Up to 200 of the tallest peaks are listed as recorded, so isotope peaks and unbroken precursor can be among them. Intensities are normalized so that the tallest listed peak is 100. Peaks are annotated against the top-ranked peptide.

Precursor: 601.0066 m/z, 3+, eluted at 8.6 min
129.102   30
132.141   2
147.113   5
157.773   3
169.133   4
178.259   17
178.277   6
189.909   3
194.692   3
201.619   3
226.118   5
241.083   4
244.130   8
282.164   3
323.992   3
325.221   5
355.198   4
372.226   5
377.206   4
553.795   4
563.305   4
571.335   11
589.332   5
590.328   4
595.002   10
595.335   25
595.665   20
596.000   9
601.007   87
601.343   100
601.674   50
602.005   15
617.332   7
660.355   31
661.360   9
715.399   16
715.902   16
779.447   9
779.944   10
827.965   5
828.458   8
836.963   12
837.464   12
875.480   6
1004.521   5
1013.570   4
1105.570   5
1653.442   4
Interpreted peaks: y1-H2O = 129.102, y1 = 147.113, b2-H2O = 226.118, b2 = 244.130, b3-NH3 = 355.198, b3 = 372.226, y3 = 377.206, y5 = 563.305, b10^2 = 571.335, prec-H2O^3 = 595.002, prec-NH3^3 = 595.335, prec-NH3^3 M+1 = 595.665, prec-NH3^3 M+2 = 596.000, prec^3 = 601.007, prec^3 M+1 = 601.343, prec^3 M+2 = 601.674, prec^3 M+3 = 602.005, y11^2 = 617.332, y6 = 660.355, y6 M+1 = 661.360, y13^2 = 715.399, y13^2 M+1 = 715.902, y14^2 = 779.447, y14^2 M+1 = 779.944, b15^2 = 827.965, y15-NH3^2 = 828.458, y15^2 = 836.963, y15^2 M+1 = 837.464, y8 = 875.480, y9 = 1004.521, b9 = 1013.570, y10 = 1105.570
Assignment: KDKPVKTESKPSVTEK (confidence 0.99)
Monoisotopic mass: 1799.9993 Da
Error: -0.7 ppm
Measured neutral mass: 1799.998 Da
Residues whose order the peaks leave open: P4-V5, S12-V13, T14-E15

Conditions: The sample comes from Mus musculus. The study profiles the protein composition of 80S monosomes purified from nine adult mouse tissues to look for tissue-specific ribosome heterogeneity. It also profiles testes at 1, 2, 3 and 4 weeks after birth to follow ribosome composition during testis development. Enzyme: trypsin. Fragmentation by HCD; spectra measured on Orbitrap Fusion Lumos.